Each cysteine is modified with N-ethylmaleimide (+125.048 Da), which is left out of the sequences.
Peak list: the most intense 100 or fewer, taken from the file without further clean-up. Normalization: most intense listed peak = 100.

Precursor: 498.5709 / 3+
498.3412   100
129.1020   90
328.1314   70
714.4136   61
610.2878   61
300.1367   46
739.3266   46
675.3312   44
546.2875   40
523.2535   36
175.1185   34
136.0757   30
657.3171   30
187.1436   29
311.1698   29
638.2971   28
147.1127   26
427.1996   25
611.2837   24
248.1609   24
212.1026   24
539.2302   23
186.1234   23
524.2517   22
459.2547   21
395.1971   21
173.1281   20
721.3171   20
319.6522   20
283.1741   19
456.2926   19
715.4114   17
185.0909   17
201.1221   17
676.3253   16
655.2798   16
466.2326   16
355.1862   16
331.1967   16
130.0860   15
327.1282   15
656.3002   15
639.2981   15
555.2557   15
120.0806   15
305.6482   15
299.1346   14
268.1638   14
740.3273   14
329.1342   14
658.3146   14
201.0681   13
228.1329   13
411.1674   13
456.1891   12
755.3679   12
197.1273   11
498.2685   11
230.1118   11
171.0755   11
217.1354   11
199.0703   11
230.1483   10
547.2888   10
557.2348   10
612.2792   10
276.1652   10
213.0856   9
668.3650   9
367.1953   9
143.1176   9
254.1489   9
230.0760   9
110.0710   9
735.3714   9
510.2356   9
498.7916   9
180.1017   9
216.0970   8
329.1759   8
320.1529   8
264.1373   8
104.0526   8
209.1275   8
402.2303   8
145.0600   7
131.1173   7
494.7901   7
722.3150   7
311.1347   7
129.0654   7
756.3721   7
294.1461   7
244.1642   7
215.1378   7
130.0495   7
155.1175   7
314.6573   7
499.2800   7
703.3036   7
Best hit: VCVQTVESGAM[Oxidation]TK
Reliability: 99%
Modified residues: oxidation on M11 | Error: +0.5 ppm | Bond coverage: 11 of 12 | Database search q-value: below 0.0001 | Observed mass: 1492.691 Da | Order taken from the database: V1-C2
Peak annotations: 104.0526 = imm. M; 129.1020 = y1-H2O; 130.0860 = y1-NH3; 147.1127 = y1; 216.0970 = int(SGA); 230.1483 = y2-H2O; 248.1609 = y2; 300.1367 = a2; 305.6482 = y6(2+); 328.1314 = b2; 329.1342 = b2 iso1; 331.1967 = y3-CH4SO; 395.1971 = y3; 427.1996 = b3; 456.1891 = int(CVQ); 459.2547 = y5-CH4SO; 466.2326 = y4; 523.2535 = y5; 524.2517 = y5 iso1; 546.2875 = y6-CH4SO; 547.2888 = y6-CH4SO iso1; 555.2557 = b4; 557.2348 = int(CVQT); 610.2878 = y6; 638.2971 = b5-H2O; 639.2981 = b5-H2O iso1; 656.3002 = b5; 675.3312 = y7-CH4SO; 721.3171 = y7-H2O; 722.3150 = y7-H2O iso1; 739.3266 = y7; 740.3273 = y7 iso1; 755.3679 = b6; 756.3721 = b6 iso1

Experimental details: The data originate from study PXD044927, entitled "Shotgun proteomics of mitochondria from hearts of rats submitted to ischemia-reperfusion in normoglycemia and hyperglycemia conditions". Source species: Rattus norvegicus. Experimental condition: material: cardiac mitochondria; treatment: ex vivo ischemia-reperfusion; medium: hyperglycemic Krebs-Henseleit buffer. Protease used: trypsin. Source instrument: Q Exactive HF.